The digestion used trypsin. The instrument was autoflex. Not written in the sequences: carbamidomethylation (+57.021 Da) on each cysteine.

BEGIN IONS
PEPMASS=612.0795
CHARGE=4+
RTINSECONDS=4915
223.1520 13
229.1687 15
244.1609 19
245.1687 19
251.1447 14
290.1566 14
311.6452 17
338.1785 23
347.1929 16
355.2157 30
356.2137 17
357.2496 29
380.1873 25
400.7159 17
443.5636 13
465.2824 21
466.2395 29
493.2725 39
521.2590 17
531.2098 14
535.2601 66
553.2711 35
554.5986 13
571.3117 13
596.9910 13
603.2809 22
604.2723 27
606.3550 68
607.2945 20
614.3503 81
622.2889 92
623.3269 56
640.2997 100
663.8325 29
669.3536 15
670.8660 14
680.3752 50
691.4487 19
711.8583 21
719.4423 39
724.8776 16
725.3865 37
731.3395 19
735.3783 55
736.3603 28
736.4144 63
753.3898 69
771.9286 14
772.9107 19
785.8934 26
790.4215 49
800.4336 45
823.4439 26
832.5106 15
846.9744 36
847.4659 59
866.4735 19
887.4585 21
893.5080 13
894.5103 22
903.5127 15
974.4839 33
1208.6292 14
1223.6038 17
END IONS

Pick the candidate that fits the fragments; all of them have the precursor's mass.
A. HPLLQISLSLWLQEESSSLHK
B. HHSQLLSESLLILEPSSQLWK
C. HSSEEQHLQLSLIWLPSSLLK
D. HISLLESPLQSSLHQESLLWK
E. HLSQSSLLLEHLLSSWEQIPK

HLSQSSLLLEHLLSSWEQIPK, candidate E.

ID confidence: 0.99
Fragment assignments: {"244.1609": "y2+", "357.2496": "y3+", "614.3503": "y5+", "800.4336": "y6+", "400.7159": "y6++", "887.4585": "y7+", "974.4839": "y8+", "669.3536": "y11++", "790.4215": "y13++", "846.9744": "y14++", "903.5127": "y15++", "338.1785": "b3+", "466.2395": "b4+", "553.2711": "b5+", "640.2997": "b6+", "753.3898": "b7+", "866.4735": "b8+", "623.3269": "b11++", "736.4144": "b13++", "823.4439": "b15++", "724.8776": "y12-H2O++", "725.3865": "y12-NH3++", "894.5103": "y15-H2O++", "535.2601": "b5-H2O+", "622.2889": "b6-H2O+", "311.6452": "b6-H2O++", "735.3783": "b7-H2O+", "736.3603": "b7-NH3+", "670.8660": "b12-H2O++", "223.1520": "a2+", "356.2137": "internal LLE", "493.2725": "internal LLEH"}